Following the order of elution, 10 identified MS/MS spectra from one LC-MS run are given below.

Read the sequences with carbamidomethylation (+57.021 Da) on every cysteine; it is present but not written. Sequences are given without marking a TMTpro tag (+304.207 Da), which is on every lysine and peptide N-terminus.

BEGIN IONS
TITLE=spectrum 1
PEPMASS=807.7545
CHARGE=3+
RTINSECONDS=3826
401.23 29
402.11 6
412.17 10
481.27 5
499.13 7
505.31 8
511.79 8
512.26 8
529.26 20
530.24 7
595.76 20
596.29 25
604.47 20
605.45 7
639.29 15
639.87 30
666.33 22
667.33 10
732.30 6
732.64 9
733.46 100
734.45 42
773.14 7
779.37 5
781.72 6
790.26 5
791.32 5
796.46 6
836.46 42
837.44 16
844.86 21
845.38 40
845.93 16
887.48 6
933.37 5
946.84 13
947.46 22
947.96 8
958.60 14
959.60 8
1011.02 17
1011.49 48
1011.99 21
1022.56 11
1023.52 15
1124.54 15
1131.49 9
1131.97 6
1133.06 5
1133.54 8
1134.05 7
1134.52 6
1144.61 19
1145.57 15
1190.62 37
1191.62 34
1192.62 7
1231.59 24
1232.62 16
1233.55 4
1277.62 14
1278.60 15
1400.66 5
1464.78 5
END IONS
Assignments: 401.23 y_3, 402.11 y_3 M+1, 505.31 b_2, 511.79 y_8++, 529.26 y_4, 530.24 y_4 M+1, 596.29 y_10++, 604.47 b_3, 605.45 b_3 M+1, 639.29 y_11++, 666.33 y_5, 667.33 y_5 M+1, 732.64 y_13++, 733.46 b_4, 734.45 b_4 M+1, 779.37 y_6, 796.46 y_15++, 836.46 y_7, 837.44 y_7 M+1, 845.38 y_16++, 887.48 b_6, 947.46 b_16++, 958.60 b_7, 959.60 b_7 M+1, 1011.49 b_17++, 1022.56 y_8, 1124.54 b_19++, 1144.61 b_9, 1145.57 b_9 M+1, 1190.62 y_10, 1191.62 y_10 M+1, 1231.59 b_10, 1232.62 b_10 M+1, 1277.62 y_11
Candidate: TVVEPGAGESPAWGLHQPER (prob. 99%)
Calculated mass: 2420.2409 Da | Taxon: Streptomyces formicae | Residues whose order the peaks leave open: T1-V2, G8-E9, P11-A12, P18-E19

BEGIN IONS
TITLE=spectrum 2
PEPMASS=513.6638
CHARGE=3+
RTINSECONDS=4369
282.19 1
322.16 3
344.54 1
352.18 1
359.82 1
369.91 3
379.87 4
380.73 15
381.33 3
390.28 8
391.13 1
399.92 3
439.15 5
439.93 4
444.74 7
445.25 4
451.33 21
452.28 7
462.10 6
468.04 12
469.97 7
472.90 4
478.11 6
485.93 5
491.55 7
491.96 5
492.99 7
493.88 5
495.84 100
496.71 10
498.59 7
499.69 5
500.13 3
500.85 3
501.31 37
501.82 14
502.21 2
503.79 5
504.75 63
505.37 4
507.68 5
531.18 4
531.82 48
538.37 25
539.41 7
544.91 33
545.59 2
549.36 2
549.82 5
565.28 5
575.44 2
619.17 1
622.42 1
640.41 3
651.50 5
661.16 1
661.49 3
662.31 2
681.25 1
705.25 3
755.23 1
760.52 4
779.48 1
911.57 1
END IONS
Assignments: 380.73 b_5++, 390.28 y_4++, 451.33 y_1, 452.28 y_1 M+1, 501.31 b_7++, 538.37 y_2, 539.41 y_2 M+1, 544.91 b_8++, 651.50 y_3, 661.49 b_4, 760.52 b_5, 779.48 y_4
Candidate: AATLVQISK (prob. 90%)
Calculated mass: 1537.9689 Da | Taxon: Streptomyces formicae | Residues whose order the peaks leave open: A1-L4

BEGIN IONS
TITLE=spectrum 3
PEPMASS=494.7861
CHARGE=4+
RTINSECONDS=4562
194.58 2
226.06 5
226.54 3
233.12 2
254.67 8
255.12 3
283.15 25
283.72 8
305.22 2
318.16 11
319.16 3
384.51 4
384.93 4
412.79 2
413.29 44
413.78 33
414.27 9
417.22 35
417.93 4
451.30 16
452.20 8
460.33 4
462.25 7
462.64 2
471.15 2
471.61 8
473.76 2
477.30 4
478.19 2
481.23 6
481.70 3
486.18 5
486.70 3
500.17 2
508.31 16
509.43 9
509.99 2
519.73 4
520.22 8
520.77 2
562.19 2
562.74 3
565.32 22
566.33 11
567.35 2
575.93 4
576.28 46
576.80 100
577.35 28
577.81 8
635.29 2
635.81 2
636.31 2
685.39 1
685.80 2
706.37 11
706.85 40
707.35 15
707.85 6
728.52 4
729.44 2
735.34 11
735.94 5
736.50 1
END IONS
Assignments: 283.15 y_3++, 413.29 y_5++, 451.30 y_1, 508.31 y_2, 565.32 y_3, 566.33 y_3 M+1, 576.80 b_7++, 706.85 b_9++, 728.52 y_4, 729.44 y_4 M+1, 735.34 b_4-H2O or b_10++
Candidate: VHPDWVIPYGGK (prob. 99%)
Calculated mass: 1975.1177 Da | Taxon: Streptomyces formicae | Residues whose order the peaks leave open: V1-I7

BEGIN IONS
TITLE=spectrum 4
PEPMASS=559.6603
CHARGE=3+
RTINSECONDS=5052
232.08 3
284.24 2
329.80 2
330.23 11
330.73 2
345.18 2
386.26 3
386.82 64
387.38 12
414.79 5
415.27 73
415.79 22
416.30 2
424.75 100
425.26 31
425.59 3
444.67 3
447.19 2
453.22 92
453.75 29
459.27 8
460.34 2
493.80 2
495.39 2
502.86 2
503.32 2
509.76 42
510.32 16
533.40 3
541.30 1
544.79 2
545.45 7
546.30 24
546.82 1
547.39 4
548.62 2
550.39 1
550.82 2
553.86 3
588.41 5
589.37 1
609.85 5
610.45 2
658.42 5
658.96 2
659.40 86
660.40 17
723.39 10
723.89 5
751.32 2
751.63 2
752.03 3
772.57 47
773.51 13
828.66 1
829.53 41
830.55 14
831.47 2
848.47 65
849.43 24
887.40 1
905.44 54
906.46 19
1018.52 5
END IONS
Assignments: 232.08 y_2, 330.23 b_4++, 386.82 b_5++, 415.27 b_6++ or b_2-H2O, 424.75 y_7++, 453.22 y_8++, 459.27 y_4, 460.34 y_4 M+1, 509.76 y_9++, 545.45 b_8++, 546.30 b_3, 553.86 precursor-H2O+++, 588.41 y_5, 589.37 y_5 M+1, 609.85 b_9++, 659.40 b_4, 660.40 b_4 M+1, 723.39 b_11++, 751.32 y_6, 752.03 b_12++, 772.57 b_5, 773.51 b_5 M+1, 829.53 b_6, 830.55 b_6 M+1, 848.47 y_7, 849.43 y_7 M+1, 905.44 y_8, 906.46 y_8 M+1, 1018.52 y_9
Candidate: AGLILGPYENIGR (prob. 99%)
Calculated mass: 1675.9582 Da | Taxon: Streptomyces formicae | Residues whose order the peaks leave open: A1-L3, N10-I11

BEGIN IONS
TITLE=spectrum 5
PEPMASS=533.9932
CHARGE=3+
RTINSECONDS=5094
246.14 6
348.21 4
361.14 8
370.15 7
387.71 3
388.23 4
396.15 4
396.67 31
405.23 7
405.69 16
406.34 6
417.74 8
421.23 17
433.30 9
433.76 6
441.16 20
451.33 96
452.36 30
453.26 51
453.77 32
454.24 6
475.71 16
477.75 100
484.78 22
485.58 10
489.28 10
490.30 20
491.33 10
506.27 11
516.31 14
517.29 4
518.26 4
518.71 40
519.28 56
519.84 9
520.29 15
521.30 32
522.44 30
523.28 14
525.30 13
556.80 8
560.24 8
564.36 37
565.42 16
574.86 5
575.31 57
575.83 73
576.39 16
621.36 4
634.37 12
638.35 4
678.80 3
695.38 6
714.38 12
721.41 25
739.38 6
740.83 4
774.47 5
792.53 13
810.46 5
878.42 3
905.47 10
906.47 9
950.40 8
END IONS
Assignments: 348.21 y_3++, 417.74 b_5++, 433.30 y_1-H2O, 441.16 y_5++, 451.33 y_1, 452.36 y_1 M+1, 453.26 b_6++, 489.28 b_2-H2O, 519.28 b_7++, 564.36 y_2, 565.42 y_2 M+1, 575.31 b_8++, 695.38 y_3, 905.47 b_6
Candidate: TTIVDAMLK (prob. 90%)
Calculated mass: 1598.9563 Da | Residues whose order the peaks leave open: T1-V4

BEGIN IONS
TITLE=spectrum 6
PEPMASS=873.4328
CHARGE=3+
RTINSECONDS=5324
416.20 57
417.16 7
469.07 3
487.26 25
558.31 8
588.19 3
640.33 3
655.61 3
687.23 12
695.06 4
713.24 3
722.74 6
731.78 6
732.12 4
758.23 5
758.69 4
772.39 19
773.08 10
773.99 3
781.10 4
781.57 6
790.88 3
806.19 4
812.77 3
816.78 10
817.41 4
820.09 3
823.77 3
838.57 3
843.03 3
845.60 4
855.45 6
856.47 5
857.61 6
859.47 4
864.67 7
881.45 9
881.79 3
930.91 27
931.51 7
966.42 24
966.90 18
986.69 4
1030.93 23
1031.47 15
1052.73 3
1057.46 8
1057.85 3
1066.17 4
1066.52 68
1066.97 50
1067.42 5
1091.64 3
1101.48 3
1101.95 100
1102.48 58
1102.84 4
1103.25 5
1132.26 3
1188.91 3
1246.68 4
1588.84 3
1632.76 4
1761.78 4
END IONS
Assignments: 416.20 y_4, 417.16 y_4 M+1, 487.26 y_5, 558.31 y_6, 687.23 y_7 or y_14++, 731.78 b_12++, 758.23 y_8, 772.39 b_13-H2O++, 781.57 b_13++, 816.78 b_14++, 881.45 b_15++, 930.91 b_16++, 966.42 b_17++, 1030.93 b_18++, 1057.46 y_11, 1066.52 b_19++, 1101.95 b_20++, 1246.68 b_10, 1632.76 b_14, 1761.78 b_15
Candidate: AGDEEGQALADTVAEVAEAAPGSR (prob. 90%)
Calculated mass: 2617.2792 Da | Taxon: Streptomyces formicae | Residues whose order the peaks leave open: A1-A10, D11-T12, P21-R24

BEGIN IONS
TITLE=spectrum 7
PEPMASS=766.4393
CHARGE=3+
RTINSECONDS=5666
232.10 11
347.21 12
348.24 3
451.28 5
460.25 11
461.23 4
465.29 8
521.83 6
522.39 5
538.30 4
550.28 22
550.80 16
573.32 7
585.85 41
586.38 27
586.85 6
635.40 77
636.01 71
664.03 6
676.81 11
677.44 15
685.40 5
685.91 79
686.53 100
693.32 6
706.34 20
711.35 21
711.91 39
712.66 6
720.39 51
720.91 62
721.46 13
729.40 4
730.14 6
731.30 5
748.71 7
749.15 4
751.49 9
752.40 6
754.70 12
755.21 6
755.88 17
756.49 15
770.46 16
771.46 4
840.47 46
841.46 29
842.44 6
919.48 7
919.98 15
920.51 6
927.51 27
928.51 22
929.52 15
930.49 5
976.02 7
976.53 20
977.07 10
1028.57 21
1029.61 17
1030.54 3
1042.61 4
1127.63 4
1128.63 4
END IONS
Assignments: 232.10 y_2, 347.21 y_3, 460.25 y_4, 461.23 y_4 M+1, 550.28 b_8++, 573.32 y_5, 585.85 b_9++, 635.40 b_10++, 676.81 b_11-H2O++ or y_14-NH3++, 685.91 b_11++, 720.39 b_12-H2O++, 729.40 b_12++, 751.49 y_7-H2O, 755.88 b_13-H2O++, 840.47 y_8, 841.46 y_8 M+1, 919.98 b_16++, 927.51 y_9, 976.53 b_17++, 1028.57 y_10, 1029.61 y_10 M+1, 1042.61 b_7, 1127.63 y_11
Candidate: ELDPAVLGAVTSAPVILDGR (prob. 90%)
Calculated mass: 2296.2963 Da | Taxon: Streptomyces formicae | Residues whose order the peaks leave open: E1-L7, A13-V15, G19-R20

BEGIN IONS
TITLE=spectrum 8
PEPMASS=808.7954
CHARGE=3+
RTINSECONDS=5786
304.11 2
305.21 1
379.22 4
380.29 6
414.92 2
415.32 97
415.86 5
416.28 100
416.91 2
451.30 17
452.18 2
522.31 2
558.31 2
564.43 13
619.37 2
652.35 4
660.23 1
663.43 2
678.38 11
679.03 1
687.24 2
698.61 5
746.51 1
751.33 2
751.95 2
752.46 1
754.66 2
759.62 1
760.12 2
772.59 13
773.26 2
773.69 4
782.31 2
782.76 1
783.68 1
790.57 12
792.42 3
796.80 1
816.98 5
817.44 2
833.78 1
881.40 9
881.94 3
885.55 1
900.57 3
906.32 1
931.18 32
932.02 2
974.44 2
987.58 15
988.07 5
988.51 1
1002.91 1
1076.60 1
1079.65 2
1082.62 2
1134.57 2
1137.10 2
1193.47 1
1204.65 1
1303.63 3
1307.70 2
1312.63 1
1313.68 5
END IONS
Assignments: 451.30 y_1, 452.18 y_1 M+1, 564.43 y_2, 652.35 b_9++, 663.43 y_3, 751.33 b_11-H2O++, 792.42 y_4, 816.98 b_12++, 881.40 b_13++, 931.18 b_14++, 1303.63 b_9
Candidate: EGTQEILEVSELEVLK (prob. 90%)
Calculated mass: 2423.3656 Da | Taxon: Streptomyces formicae | Residues whose order the peaks leave open: E1-V9, S10-L12

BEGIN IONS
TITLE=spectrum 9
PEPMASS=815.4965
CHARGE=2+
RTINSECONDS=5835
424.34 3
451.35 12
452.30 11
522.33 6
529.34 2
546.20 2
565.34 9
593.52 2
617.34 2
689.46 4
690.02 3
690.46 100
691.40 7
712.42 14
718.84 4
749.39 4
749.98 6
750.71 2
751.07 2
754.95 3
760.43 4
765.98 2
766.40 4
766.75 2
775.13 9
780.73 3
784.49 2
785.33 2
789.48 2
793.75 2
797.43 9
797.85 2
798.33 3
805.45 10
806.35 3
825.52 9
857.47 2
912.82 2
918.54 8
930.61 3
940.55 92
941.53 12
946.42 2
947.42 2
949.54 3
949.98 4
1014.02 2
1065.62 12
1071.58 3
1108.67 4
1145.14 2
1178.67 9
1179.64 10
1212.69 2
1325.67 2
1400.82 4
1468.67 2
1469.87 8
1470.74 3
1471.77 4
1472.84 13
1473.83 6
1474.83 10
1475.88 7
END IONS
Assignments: 424.34 a_1, 451.35 y_1, 452.30 b_1, 522.33 y_2, 565.34 b_2, 690.46 y_4, 691.40 y_4 M+1, 712.42 b_3, 797.43 a_4, 805.45 y_5, 806.35 y_5 M+1, 825.52 b_4, 918.54 y_6, 940.55 b_5, 941.53 b_5 M+1, 1065.62 y_7, 1108.67 b_7, 1178.67 y_8, 1179.64 b_8
Candidate: FLFLDPAAK (prob. 99%)
Calculated mass: 1628.9787 Da | Taxon: Streptomyces formicae | Residues whose order the peaks leave open: P6-A7

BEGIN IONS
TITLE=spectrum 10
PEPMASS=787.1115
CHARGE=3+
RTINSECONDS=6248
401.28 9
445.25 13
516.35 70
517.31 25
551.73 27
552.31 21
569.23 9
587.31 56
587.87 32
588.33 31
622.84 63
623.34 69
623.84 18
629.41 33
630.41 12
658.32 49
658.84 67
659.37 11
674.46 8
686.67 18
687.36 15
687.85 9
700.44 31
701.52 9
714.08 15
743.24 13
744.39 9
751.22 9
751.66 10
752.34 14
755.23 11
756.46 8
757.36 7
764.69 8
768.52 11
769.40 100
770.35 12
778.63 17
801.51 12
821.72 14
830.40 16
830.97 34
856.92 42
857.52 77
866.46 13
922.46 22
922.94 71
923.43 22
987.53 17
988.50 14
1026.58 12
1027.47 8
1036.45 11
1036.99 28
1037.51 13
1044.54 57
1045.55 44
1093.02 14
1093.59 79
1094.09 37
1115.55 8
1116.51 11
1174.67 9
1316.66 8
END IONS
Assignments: 401.28 y_3, 516.35 y_4, 517.31 y_4 M+1, 623.34 b_11++, 629.41 y_5, 630.41 y_5 M+1, 658.84 b_12++, 687.36 b_13++, 700.44 y_6, 701.52 y_6 M+1, 801.51 y_7, 821.72 b_16-H2O++, 830.40 b_16++, 856.92 b_17-H2O++, 866.46 b_17++, 922.94 b_18++, 987.53 y_9, 988.50 y_9 M+1, 1026.58 y_10-H2O, 1027.47 y_10-H2O M+1, 1036.99 b_20++, 1044.54 y_10, 1045.55 y_10 M+1, 1093.59 b_21++, 1115.55 y_11
Candidate: LSAVDVAAAAAAGDATALDLIR (prob. 90%)
Calculated mass: 2358.3079 Da | Taxon: Streptomyces formicae | Residues whose order the peaks leave open: L1-A11, D14-A15

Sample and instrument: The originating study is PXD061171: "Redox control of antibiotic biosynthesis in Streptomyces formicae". Biological source: Streptomyces formicae. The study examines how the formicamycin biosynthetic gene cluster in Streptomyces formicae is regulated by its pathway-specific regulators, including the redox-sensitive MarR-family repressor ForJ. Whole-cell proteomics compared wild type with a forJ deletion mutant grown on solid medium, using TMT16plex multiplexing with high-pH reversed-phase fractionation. Sample conditions: material: whole-cell biomass; medium: SFM agar; time: 5 days growth. enzyme=trypsin. The instrument in this experiment was Orbitrap Eclipse; ions were fragmented by CID. Fragments were measured at unit resolution, so match them within 0.5 m/z.